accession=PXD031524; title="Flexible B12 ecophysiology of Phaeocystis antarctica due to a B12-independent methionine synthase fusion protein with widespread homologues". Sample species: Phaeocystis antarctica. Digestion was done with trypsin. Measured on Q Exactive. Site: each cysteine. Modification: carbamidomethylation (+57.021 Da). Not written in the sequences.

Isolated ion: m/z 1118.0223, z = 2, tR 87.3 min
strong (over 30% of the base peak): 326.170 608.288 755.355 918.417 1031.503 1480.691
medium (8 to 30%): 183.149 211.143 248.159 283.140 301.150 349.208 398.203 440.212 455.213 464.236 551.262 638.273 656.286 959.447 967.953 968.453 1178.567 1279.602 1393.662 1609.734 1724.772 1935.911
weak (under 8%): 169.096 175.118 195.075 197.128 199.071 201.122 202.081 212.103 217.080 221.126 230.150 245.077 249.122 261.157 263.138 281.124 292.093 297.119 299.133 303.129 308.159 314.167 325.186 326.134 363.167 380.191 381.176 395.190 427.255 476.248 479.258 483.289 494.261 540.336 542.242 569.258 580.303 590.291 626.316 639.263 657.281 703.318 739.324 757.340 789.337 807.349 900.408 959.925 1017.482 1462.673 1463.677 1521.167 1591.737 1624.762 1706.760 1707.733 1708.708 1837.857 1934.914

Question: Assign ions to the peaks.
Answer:
169.096 b2-H2O
183.149 internal PL-CO
199.071 internal ES-H2O
202.081 internal SN
211.143 internal PL
212.103 internal NP
217.080 internal ES
221.126 internal TF-CO
230.150 y2-H2O
245.077 internal DE
248.159 y2
249.122 internal TF
261.157 internal FI
281.124 internal SNP-H2O
283.140 b3-H2O
299.133 internal SNP
301.150 b3
303.129 internal SNT
325.186 internal NPL
326.170 internal PLD
349.208 y3
363.167 internal NTF
380.191 b4-H2O
381.176 b4-NH3
398.203 b4
440.212 internal NPLD
455.213 internal PLDE
464.236 y4
476.248 internal NTFI
494.261 b5-NH3
542.242 internal PLDES
551.262 y5
608.288 y6
626.316 b6
656.286 internal PLDESN
755.355 b7
900.408 y8-H2O
918.417 y8
959.447 y17-NH3 2+
967.953 y17 2+
968.453 y17 2+ M+1
1031.503 y9
1178.567 y10
1393.662 y12
1462.673 b13-H2O
1463.677 b13-NH3
1480.691 b13
1591.737 y14-H2O
1609.734 y14
1706.760 y15-H2O
1707.733 y15-NH3
1724.772 y15
1837.857 y16
1934.914 y17

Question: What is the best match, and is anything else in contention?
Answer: VSNPLDESNTFIYFGSDTTK
Estimated confidence: 0.99